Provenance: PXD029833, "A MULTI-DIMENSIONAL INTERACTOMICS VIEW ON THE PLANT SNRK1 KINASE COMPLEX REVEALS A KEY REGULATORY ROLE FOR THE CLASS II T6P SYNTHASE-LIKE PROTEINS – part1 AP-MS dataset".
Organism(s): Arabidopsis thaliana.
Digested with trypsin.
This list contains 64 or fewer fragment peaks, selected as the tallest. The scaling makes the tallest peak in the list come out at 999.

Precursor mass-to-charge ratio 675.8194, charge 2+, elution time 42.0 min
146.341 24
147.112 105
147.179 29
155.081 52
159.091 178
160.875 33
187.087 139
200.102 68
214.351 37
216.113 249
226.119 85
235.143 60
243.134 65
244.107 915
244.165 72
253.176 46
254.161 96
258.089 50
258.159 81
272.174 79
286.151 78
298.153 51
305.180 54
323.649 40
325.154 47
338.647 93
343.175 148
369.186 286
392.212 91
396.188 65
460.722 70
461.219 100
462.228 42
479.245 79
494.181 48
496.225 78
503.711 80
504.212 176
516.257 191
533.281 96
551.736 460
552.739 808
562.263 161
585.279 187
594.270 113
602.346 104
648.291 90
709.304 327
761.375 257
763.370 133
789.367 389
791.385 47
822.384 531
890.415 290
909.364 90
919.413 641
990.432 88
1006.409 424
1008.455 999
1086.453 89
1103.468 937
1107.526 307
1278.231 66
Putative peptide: GWVWIDDSSASK
Estimated confidence: secure
Other contenders: n/a
Modified residues: none | Molecular formula: C61H87N15O20 | Precursor error: -0.7 ppm | Matched intensity: 35% | Bonds covered: 9 of 11 | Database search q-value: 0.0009 | Protein: Mal d 1-associated protein (C24_LOCUS9888, A0A5S9X4G4) | Position in protein: 2-13 | Protein's organism: Arabidopsis thaliana | Residues the ladder does not order: G1-W2, A10-S11
Peak labels:
1008.455  y9
244.107  b2
822.384  y8
709.304  y7
1107.526  y10
216.113  a2
159.091  immonium W
343.175  b3
594.270  y6
147.112  y1
392.212  y4
479.245  y5
496.225  y9-NH3++
305.180  y3